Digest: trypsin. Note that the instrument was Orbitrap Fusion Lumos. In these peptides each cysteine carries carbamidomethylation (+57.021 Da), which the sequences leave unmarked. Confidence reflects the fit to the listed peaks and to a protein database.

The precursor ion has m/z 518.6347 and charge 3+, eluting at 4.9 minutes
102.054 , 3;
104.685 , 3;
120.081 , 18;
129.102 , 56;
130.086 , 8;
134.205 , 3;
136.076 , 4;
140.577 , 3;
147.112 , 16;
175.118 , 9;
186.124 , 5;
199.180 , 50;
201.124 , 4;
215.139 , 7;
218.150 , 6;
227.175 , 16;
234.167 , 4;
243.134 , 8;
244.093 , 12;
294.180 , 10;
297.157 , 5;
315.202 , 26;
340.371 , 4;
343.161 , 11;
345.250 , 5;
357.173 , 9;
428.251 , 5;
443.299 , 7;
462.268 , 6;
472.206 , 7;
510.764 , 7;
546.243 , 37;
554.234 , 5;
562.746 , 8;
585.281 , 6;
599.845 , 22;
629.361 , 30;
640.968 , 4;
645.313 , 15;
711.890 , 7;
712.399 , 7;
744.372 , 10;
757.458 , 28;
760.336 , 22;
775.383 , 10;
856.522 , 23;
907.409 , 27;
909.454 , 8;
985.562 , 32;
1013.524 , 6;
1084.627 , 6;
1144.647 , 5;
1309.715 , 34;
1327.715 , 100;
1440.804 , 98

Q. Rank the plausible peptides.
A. ILENVEVKGEKPAK, 99%

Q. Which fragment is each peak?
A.
y1: 147.112
y2: 218.150
y3: 315.202
y4: 443.299
y6: 629.361
y7: 757.458
y8: 856.522
y9: 985.562
y10: 1084.627
y11++: 599.845
y12: 1327.715
y13: 1440.804
b2: 227.175
y1-H2O: 129.102
y1-NH3: 130.086
y2-NH3: 201.124
y12-H2O: 1309.715
y13-H2O++: 711.890
y13-NH3++: 712.399
a2: 199.180
internal-KG: 186.124
internal-LE-CO: 215.139
internal-LE: 243.134
internal-EN: 244.093
internal-ENV: 343.161
internal-ENVE: 472.206
immonium E: 102.054

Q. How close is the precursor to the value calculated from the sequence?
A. m/z calculated: 518.6348. Resulting error: -0.1 ppm.

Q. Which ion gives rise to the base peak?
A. Ion y12 is the peak at m/z 1327.715: the last 12 residues (ENVEVKGEKPAK), charge 1+.